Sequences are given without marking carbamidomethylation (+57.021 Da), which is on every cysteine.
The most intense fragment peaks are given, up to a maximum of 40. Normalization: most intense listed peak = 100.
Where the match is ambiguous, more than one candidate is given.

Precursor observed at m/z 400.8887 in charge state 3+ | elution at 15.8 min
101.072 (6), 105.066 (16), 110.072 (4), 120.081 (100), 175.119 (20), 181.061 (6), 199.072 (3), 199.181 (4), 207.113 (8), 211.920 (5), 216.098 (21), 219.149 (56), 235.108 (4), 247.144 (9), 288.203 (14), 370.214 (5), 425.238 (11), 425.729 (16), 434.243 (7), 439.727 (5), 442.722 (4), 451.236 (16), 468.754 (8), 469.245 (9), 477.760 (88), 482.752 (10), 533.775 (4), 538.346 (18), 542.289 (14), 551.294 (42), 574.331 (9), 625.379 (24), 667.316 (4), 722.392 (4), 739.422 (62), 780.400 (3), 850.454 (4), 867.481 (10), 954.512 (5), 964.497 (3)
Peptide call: VFSQNSHLIR
Confidence: near certain
Also possible: none in contention
Mods: none; Calculated monoisotopic mass: 1199.6411 Da; Precursor mass error: +2.6 ppm; Share of listed intensity explained: 86%; Bonds covered: 8 of 9; Precursor neutral mass: 1199.644 Da; Residues the ladder does not order: H7-L8
Ion assignments:
immonium F	120.081
y8(2+)	477.760
y6	739.422
a2	219.149
y9(2+)	551.294
y5	625.379
int SQ	216.098
y1	175.119
y4	538.346
y7-17(2+)	425.729
y9-18(2+)	542.289
y2	288.203
y7-18(2+)	425.238
y7	867.481
b2	247.144
y8-17(2+)	469.245
y8-18(2+)	468.754
int FS-28	207.113
y7(2+)	434.243
immonium Q	101.072
y8	954.512
y6(2+)	370.214
int FS	235.108
y7-17	850.454
immonium H	110.072
y6-17	722.392

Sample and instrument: The sample derives from Homo sapiens. Experimental condition: strain: U2OS; material: cells; method: Q Exactive HF; fraction: F6. Protein cleavage by trypsin. Fragmentation method: HCD.